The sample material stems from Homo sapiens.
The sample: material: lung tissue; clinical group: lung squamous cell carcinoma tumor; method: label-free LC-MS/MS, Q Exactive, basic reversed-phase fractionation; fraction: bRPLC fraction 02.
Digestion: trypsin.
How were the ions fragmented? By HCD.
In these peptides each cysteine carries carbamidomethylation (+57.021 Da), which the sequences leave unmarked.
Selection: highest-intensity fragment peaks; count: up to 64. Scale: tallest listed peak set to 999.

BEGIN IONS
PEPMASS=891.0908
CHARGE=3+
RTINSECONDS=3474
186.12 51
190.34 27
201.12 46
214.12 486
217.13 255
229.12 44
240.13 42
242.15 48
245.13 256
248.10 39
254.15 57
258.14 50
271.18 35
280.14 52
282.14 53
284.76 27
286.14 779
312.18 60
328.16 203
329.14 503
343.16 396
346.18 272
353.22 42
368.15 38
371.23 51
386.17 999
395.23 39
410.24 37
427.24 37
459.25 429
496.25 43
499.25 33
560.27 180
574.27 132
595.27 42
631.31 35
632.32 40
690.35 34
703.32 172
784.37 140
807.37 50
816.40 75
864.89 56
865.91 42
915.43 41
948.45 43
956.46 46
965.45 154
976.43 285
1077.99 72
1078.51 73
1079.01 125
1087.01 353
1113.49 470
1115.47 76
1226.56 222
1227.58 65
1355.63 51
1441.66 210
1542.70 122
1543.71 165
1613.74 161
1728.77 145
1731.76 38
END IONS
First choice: (carb)-GLDGIPFTVDATSQIHCIEDFHR
Est. probability: 99%
Alternatives: nothing close
Chemical formula: C116H175N33O38S
Error: +0.3 ppm
Intensity explained: 82%
From protein: Thyroid receptor-interacting protein 6 (TRIP6, Q15654)
Protein positions: 371-393
Explained peaks: 186.12 (a2), 201.12 (internal TV), 214.12 (b2), 217.13 (internal PF-CO), 229.12 (internal LD), 242.15 (internal QI), 245.13 (internal PF), 286.14 (internal LDG), 312.18 (y2), 328.16 (internal PFT-H2O), 329.14 (b3), 343.16 (y5-H2O^2), 346.18 (internal PFT), 368.15 (b4-H2O), 386.17 (b4), 459.25 (y3), 499.25 (b5), 560.27 (internal PFTVD), 574.27 (y4), 631.31 (internal PFTVDA), 703.32 (y5), 816.40 (y6), 864.89 (y14^2), 976.43 (y7), 1077.99 (y18-H2O^2), 1087.01 (y18^2), 1113.49 (y8), 1226.56 (y9), 1441.66 (y11), 1542.70 (y12), 1543.71 (y12 13C), 1613.74 (y13), 1728.77 (y14)